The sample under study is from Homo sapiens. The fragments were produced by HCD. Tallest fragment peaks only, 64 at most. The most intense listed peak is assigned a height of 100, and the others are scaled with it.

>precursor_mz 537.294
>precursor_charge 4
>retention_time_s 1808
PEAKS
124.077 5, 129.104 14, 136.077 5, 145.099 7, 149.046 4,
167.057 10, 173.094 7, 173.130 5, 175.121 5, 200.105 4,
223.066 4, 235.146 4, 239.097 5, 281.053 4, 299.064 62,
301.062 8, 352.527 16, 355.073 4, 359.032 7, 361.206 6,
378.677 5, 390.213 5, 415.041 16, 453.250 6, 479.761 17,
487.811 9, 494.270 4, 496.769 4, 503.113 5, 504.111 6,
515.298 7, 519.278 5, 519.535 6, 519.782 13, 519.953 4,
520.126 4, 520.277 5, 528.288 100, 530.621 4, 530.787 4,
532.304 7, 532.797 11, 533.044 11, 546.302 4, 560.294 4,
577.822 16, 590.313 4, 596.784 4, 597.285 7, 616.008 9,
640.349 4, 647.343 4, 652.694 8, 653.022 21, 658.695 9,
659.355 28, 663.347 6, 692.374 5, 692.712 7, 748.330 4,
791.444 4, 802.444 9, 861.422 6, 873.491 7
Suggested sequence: ATQNKTGKYVPPSLRDGASR
ID confidence: 0.99
Formula: C91H152N30O30
Bond coverage: 10 of 19
Peak assignments: {"175.121": "y(1)", "390.213": "y(4)", "479.761": "y(9)++", "528.288": "y(10)++", "352.527": "y(10)+++", "577.822": "y(11)++", "659.355": "y(12)++", "802.444": "y(15)++", "616.008": "y(17)+++", "658.695": "y(18)+++", "494.270": "y(18)++++", "692.374": "y(19)+++", "519.535": "y(19)++++", "173.094": "b(2)", "496.769": "b(9)++", "546.302": "b(10)++", "519.278": "y(10)-H2O++", "145.099": "a(2)", "532.797": "p-H2O++++", "136.077": "immonium Y", "519.782": "y(19)++++ 13C", "533.044": "p-H2O++++ 13C", "692.712": "y(19)+++ 13C"}